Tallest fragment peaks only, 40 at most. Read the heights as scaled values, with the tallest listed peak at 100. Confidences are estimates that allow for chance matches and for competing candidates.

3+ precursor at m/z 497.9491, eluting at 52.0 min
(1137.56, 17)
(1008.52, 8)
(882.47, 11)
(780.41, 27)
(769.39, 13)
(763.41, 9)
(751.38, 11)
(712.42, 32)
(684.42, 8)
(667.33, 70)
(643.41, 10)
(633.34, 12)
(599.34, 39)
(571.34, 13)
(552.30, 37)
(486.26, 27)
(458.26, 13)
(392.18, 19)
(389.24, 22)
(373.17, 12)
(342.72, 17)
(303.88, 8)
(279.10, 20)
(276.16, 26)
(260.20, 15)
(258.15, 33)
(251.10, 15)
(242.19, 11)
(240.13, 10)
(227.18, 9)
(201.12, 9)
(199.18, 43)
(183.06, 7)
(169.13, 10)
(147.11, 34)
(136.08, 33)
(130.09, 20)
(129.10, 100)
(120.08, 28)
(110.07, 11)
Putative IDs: {"ILKEDILN(deam)YLEK": 0.99}
Modifications: deamidation on N8
Formula: C69H114N14O22
Theoretical neutral mass: 1490.8232 Da
Explained intensity: 80%
Backbone bonds with an ion: 10 of 11
Organism: Homo sapiens
Observed mass: 1490.825 Da
Labelled peaks: y(1)-H2O at 129.10; y(5) at 667.33; a(2) at 199.18; b(5) at 599.34; y(4) at 552.30; y(1) at 147.11; y(2)-H2O at 258.15; imm(Y) at 136.08; b(6) at 712.42; LKED internal at 486.26; y(6) at 780.41; y(2) at 276.16; y(3) at 389.24; N(deam)Y internal at 279.10; y(1)-NH3 at 130.09; LN(deam)Y internal at 392.18; y(9) at 1137.56; N(deam)Y-CO internal at 251.10; a(5) at 571.34; KED internal at 373.17; y(10)²⁺ at 633.34; LK internal at 242.19; b(3)-H2O²⁺ at 169.13; b(2) at 227.18; y(8) at 1008.52; a(6) at 684.42

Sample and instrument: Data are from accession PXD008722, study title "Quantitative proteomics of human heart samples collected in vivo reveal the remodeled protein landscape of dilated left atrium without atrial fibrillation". The specimen is from Homo sapiens. Experimental condition: material: right atrium biopsy; clinical group: mitral valve regurgitation; fraction: 7. Digestion: trypsin. Acquisition details: instrument Q Exactive, fragmentation HCD.